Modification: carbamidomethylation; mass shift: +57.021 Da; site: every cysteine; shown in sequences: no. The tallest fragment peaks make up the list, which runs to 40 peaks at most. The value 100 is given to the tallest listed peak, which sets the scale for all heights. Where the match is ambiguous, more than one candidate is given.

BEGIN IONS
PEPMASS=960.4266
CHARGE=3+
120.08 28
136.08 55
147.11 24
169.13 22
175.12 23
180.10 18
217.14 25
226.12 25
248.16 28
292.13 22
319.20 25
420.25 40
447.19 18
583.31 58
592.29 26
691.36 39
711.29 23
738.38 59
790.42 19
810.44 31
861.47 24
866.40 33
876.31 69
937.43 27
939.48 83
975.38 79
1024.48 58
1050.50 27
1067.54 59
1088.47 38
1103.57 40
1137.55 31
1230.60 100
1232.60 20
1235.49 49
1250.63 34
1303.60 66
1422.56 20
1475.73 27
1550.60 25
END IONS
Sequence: FCCDHGVVLM(ox)ADEVYQENIYTATK, almost certain, 99%
PTMs: oxidation on M10 | Chemical formula: C124H187N31O42S3 | Precursor error: -1.1 ppm | Intensity explained: 58% | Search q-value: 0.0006 | Precursor neutral mass: 2878.258 Da | Order not shown by the fragments: F1-V7, A11-D12, N18-I19
Fragment ions:
120.08: imm F
136.08: imm Y
147.11: y1
248.16: y2
292.13: int. YQ
319.20: y3
420.25: y4
447.19: int. LM(ox)AD
583.31: y5
711.29: b12++
810.44: y7
876.31: b7
939.48: y8
975.38: b8
1050.50: y9-NH3
1067.54: y9
1088.47: b9
1230.60: y10
1235.49: b10
1550.60: b13

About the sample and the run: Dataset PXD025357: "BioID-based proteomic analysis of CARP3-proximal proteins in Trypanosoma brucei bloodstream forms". This one is from Trypanosoma brucei. Protein digestion was performed with trypsin. Recorded on Q Exactive. Where isotope peaks gave a fragment's charge, it was converted to its singly charged m/z.